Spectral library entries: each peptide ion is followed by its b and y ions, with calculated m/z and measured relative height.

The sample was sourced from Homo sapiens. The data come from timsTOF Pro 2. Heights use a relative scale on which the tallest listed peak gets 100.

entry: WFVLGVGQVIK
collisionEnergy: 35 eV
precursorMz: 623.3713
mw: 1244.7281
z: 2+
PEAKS
- 260.197=18 [y2]
- 334.155=33 [b2]
- 433.223=20 [b3]
- 487.324=46 [y4]
- 544.345=65 [y5]
- 546.307=9 [b4]
- 603.329=46 [b5]
- 643.414=36 [y6]
- 700.435=87 [y7]
- 702.397=28 [b6]
- 759.419=30 [b7]
- 813.519=70 [y8]
- 912.588=100 [y9]
- 1059.656=31 [y10]

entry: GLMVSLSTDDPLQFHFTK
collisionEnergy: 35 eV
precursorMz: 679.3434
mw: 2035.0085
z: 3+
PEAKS
- 248.160=63 [y2]
- 302.153=24 [b3]
- 395.229=73 [y3]
- 532.288=61 [y4]
- 674.830=66 [y11++]
- 679.356=41 [y5]
- 718.346=73 [y12++]
- 774.888=39 [y13++]
- 807.415=19 [y6]
- 818.404=32 [y14++]
- 920.499=8 [y7]
- 1017.552=100 [y8]
- 1132.579=9 [y9]
- 1435.685=29 [y12]

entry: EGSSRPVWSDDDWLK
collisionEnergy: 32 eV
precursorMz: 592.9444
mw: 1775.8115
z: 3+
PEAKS
- 446.276=100 [y3]
- 561.303=41 [y4]
- 676.330=73 [y5]
- 713.358=36 [b7]
- 791.357=55 [y6]
- 795.881=77 [y13++]
- 824.392=82 [y14++]
- 878.389=49 [y7]
- 899.437=40 [b8]
- 1064.468=47 [y8]
- 1163.537=37 [y9]
- 1331.550=27 [b12]

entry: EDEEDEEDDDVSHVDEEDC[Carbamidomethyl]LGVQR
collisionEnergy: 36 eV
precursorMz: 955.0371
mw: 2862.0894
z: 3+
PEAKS
- 402.246=36 [y3]
- 459.267=17 [y4]
- 503.162=65 [b4]
- 610.764=60 [y10++]
- 618.189=31 [b5]
- 728.828=78 [y12++]
- 732.382=36 [y6]
- 747.232=52 [b6]
- 772.344=55 [y13++]
- 847.409=67 [y7]
- 876.274=40 [b7]
- 879.392=33 [y15++]
- 991.301=47 [b8]
- 994.419=76 [y17++]
- 1058.940=18 [y18++]
- 1123.461=37 [y19++]
- 1180.975=88 [y20++]
- 1245.496=100 [y21++]
- 1280.967=55 [b22++]

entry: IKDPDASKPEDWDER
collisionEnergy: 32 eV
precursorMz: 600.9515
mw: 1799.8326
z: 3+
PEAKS
- 242.186=24 [b2]
- 304.162=63 [y2]
- 357.213=58 [b3]
- 419.188=12 [y3]
- 473.699=28 [y7++]
- 537.746=20 [y8++]
- 541.280=16 [b10++]
- 581.262=16 [y9++]
- 598.793=4 [b11++]
- 605.268=37 [y4]
- 616.781=26 [y10++]
- 640.330=2 [b6]
- 674.294=19 [y11++]
- 720.295=14 [y5]
- 722.821=100 [y12++]
- 727.362=13 [b7]
- 749.346=10 [b13++]
- 780.334=51 [y13++]
- 844.382=13 [y14++]
- 849.337=23 [y6]
- 855.457=6 [b8]
- 946.390=80 [y7]
- 1074.485=10 [y8]
- 1161.517=20 [y9]
- 1232.554=4 [y10]
- 1347.581=4 [y11]
- 1444.634=4 [y12]

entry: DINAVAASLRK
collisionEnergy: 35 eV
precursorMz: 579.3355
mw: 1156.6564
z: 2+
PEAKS
- 229.118=6 [b2]
- 303.214=15 [y2]
- 343.161=29 [b3]
- 414.198=21 [b4]
- 416.298=9 [y3]
- 503.330=9 [y4]
- 513.267=12 [b5]
- 574.367=44 [y5]
- 584.304=7 [b6]
- 645.404=100 [y6]
- 744.473=51 [y7]
- 815.510=28 [y8]
- 929.553=30 [y9]

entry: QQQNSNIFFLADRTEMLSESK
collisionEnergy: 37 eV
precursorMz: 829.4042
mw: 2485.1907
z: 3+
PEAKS
- 234.145=100 [y2]
- 363.187=35 [y3]
- 450.219=37 [y4]
- 540.771=35 [y9++]
- 598.285=35 [y10++]
- 633.803=55 [y11++]
- 690.345=77 [y12++]
- 763.880=60 [y13++]
- 823.387=74 [y7]
- 837.414=64 [y14++]
- 893.956=7 [y15++]
- 950.977=40 [y16++]
- 960.453=8 [b8]
- 994.493=43 [y17++]
- 1018.997=48 [b17++]
- 1051.515=50 [y18++]
- 1107.522=35 [b9]
- 1115.544=29 [y19++]

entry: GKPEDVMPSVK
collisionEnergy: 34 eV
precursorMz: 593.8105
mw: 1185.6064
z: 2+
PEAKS
- 246.181=66 [y2]
- 430.266=23 [y4]
- 561.307=19 [y5]
- 626.314=27 [b6]
- 660.375=57 [y6]
- 757.355=38 [b7]
- 775.402=21 [y7]
- 904.444=46 [y8]
- 941.440=30 [b9]
- 1001.497=100 [y9]
- 1040.508=48 [b10]

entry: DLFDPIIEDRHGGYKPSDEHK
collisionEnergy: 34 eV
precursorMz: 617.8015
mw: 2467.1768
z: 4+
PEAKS
- 284.172=100 [y2]
- 376.187=50 [b3]
- 413.214=31 [y3]
- 528.241=17 [y4]
- 615.273=53 [y5]
- 712.326=25 [y6]
- 763.361=20 [y13++]
- 827.882=43 [y14++]
- 840.421=36 [y7]
- 884.424=67 [y15++]
- 940.966=37 [y16++]
- 943.477=39 [b8]
- 989.492=29 [y17++]
- 1117.527=28 [y10]

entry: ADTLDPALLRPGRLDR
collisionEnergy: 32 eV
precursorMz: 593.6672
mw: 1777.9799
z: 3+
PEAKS
- 288.119=49 [b3]
- 516.230=15 [b5]
- 583.859=36 [y10++]
- 632.386=100 [y11++]
- 689.899=62 [y12++]
- 713.405=24 [y6]
- 746.441=51 [y13++]
- 796.965=60 [y14++]
- 802.941=38 [b15++]
- 854.479=51 [y15++]

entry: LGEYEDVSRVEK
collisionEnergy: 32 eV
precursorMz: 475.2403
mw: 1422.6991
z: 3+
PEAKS
- 300.155=100 [b3]
- 481.251=33 [y8++]
- 531.325=34 [y4]
- 618.357=25 [y5]
- 639.304=73 [b11++]
- 717.425=69 [y6]
- 832.452=67 [y7]
- 961.495=57 [y8]
- 1124.558=35 [y9]